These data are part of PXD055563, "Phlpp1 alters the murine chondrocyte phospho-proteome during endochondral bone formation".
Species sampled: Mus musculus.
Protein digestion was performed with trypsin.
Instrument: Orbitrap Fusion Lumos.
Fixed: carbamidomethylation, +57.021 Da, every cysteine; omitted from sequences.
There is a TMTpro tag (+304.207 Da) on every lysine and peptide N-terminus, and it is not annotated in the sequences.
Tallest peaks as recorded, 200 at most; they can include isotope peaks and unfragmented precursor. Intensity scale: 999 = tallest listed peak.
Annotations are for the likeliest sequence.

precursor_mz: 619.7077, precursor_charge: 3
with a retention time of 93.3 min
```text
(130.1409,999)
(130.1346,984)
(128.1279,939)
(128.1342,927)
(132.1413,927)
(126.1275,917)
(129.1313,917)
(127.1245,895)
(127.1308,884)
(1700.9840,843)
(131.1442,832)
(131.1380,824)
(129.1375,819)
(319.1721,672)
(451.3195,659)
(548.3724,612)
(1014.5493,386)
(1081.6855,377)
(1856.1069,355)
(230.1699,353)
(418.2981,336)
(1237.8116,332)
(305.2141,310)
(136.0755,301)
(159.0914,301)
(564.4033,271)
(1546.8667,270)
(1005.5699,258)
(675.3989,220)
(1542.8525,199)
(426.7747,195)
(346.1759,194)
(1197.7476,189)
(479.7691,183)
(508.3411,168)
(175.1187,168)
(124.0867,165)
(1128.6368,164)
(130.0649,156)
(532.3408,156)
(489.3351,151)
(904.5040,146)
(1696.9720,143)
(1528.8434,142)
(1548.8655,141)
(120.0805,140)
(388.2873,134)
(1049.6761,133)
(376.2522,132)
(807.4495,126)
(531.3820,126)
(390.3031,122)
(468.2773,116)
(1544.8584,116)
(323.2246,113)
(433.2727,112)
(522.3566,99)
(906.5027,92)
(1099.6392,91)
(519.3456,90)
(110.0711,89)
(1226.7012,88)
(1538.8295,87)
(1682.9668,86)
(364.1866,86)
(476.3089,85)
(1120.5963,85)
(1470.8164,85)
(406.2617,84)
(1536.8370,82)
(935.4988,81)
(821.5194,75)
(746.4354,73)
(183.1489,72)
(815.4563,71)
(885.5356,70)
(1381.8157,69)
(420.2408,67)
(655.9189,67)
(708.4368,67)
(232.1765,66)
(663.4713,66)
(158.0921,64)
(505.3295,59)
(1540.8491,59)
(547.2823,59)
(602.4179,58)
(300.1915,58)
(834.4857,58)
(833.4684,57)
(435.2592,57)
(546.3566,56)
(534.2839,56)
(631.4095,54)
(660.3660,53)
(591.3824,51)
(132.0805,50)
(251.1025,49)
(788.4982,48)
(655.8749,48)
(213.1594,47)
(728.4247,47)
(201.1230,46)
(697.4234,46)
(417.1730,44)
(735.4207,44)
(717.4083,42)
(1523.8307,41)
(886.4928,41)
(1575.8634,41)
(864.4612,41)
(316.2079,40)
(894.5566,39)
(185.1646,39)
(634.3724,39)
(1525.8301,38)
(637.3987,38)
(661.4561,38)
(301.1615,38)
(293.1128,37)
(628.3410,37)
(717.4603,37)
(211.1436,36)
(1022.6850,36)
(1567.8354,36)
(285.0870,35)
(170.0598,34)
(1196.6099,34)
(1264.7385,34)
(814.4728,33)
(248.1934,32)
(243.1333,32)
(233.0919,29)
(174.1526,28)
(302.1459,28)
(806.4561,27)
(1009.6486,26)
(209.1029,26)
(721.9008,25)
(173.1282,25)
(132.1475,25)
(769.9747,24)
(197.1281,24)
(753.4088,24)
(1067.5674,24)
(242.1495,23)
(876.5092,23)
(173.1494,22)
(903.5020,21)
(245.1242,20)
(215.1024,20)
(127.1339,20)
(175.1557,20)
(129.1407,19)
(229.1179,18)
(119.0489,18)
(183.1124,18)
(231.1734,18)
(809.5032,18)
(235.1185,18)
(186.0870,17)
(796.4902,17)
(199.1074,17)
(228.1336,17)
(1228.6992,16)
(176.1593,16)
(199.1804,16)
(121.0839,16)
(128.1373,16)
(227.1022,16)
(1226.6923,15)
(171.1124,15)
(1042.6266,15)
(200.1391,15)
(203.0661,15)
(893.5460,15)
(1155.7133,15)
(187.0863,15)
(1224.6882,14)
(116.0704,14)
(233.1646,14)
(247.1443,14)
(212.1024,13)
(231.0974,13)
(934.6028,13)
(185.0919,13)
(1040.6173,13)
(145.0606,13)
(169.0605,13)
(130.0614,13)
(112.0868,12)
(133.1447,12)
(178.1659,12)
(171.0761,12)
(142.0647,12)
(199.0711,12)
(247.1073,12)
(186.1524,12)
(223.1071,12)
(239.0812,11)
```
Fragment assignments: 112.0868 -> imm. R-NH3 | 120.0805 -> imm. F | 121.0839 -> imm. F iso1 | 126.1275 -> tag reporter | 127.1245 -> tag reporter | 127.1308 -> tag reporter | 127.1339 -> tag reporter | 128.1279 -> tag reporter | 128.1342 -> tag reporter | 128.1373 -> tag reporter | 129.1313 -> tag reporter | 129.1375 -> tag reporter | 129.1407 -> tag reporter | 130.1346 -> tag reporter | 130.1409 -> tag reporter | 131.1380 -> tag reporter | 131.1442 -> tag reporter | 132.1413 -> tag reporter | 132.1475 -> tag reporter | 133.1447 -> tag reporter | 158.0921 -> y1-NH3 | 175.1187 -> y1 | 245.1242 -> y2-NH3 | 301.1615 -> y3-H2O | 302.1459 -> y3-NH3 | 305.2141 -> whole tag | 319.1721 -> y3 | 417.1730 -> y4-NH3 | 426.7747 -> b2++ | 476.3089 -> b3++ | 547.2823 -> y5 | 655.9189 -> b6++ | 660.3660 -> y6 | 769.9747 -> b8++ | 906.5027 -> y8 | 1005.5699 -> y9 | 1120.5963 -> y10 | 1197.7476 -> b5
Putative IDs:
#1 KDVVFLIDGSR (confidence 99%)
Molecular formula: C72[13C]14H143N17[15N]4O23; Calculated mass: 1856.1017 Da; Explained intensity: 50%; Backbone bonds with an ion: 7 of 10; Protein match: Collagen alpha-3(VI) chain (Col6a3, E9PWQ3); Position in protein: 1229-1239; Protein's organism: Mus musculus
Another precursor seems to contribute: QVVDSAYEVIK, 3+, precursor 620.36. Ions: 451.3195 -> y1 | 532.3408 -> b2 | 564.4033 -> y2 | 631.4095 -> b3 | 663.4713 -> y3 | 746.4354 -> b4 | 833.4684 -> b5 | 904.5040 -> b6 | 1067.5674 -> b7 | 1196.6099 -> b8